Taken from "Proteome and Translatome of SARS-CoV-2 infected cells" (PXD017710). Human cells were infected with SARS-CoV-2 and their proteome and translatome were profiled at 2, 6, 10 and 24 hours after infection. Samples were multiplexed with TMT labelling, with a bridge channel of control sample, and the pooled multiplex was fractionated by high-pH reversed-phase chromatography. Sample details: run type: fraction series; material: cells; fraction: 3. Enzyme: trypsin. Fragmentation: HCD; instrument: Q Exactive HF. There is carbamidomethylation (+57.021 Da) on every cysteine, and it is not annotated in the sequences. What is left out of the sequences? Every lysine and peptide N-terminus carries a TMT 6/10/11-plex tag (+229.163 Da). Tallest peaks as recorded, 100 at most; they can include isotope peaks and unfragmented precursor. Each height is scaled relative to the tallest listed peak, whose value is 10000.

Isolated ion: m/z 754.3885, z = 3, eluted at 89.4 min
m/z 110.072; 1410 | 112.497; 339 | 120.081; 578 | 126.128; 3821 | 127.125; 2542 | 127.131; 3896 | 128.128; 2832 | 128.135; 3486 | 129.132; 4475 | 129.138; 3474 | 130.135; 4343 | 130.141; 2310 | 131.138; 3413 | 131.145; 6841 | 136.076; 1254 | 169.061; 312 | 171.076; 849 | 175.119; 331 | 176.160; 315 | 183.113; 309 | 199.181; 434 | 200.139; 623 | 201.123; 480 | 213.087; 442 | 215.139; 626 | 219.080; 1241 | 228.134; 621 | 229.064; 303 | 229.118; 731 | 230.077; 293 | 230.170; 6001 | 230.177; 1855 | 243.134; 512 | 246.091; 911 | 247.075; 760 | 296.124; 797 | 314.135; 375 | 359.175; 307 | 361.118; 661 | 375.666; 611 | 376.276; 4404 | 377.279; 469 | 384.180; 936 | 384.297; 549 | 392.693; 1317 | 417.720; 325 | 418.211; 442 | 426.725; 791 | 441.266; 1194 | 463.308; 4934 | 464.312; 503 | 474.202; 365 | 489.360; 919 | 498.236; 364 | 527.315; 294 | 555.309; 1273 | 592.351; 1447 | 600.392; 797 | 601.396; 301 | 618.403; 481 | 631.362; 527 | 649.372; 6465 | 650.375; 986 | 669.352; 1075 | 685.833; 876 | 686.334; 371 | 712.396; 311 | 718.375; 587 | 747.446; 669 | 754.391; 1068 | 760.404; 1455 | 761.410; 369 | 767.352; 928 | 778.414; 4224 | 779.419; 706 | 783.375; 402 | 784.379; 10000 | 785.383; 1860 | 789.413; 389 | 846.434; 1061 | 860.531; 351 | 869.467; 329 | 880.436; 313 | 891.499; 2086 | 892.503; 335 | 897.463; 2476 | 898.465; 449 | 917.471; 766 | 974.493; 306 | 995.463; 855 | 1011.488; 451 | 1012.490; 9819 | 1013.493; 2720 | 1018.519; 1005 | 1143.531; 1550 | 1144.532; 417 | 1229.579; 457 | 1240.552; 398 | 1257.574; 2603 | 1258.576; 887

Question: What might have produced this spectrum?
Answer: PNNNDIDMNLLEGESK, 99%

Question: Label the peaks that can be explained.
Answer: 126.13 is tag reporter, 127.13 is tag reporter, 127.13 is tag reporter, 128.13 is tag reporter, 128.14 is tag reporter, 129.13 is tag reporter, 129.14 is tag reporter, 130.14 is tag reporter, 130.14 is tag reporter, 131.14 is tag reporter, 131.15 is tag reporter, 200.14 is internal NL-CO, 201.12 is internal DI-CO, 215.14 is internal LE-CO, 219.08 is internal DM-CO, 228.13 is internal NL, 229.12 is internal DI, 230.08 is internal ND, 230.17 is tag ion, 243.13 is internal LE, 246.09 is internal MN, 247.08 is internal DM, 359.18 is internal MNL, 361.12 is internal DMN, 376.28 is y1, 377.28 is y1 13C, 441.27 is b2, 463.31 is y2, 464.31 is y2 13C, 474.20 is internal IDMN, 527.32 is a3, 555.31 is b3, 592.35 is y3, 631.36 is y4-H2O, 649.37 is y4, 650.38 is y4 13C, 669.35 is b4, 754.39 is prec^3, 760.40 is y5-H2O, 761.41 is y5-H2O 13C, 767.35 is b5-NH3, 778.41 is y5, 779.42 is y5 13C, 784.38 is b5, 785.38 is b5 13C, 869.47 is a6, 880.44 is b6-NH3, 891.50 is y6, 892.50 is y6 13C, 897.46 is b6, 898.47 is b6 13C, 995.46 is b7-NH3, 1012.49 is b7, 1013.49 is b7 13C, 1143.53 is b8, 1144.53 is b8 13C, 1229.58 is a9, 1240.55 is b9-NH3, 1257.57 is b9, 1258.58 is b9 13C

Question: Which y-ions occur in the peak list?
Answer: y1, y2, y3, y4, y5 and y6.

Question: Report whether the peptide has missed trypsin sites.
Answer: None.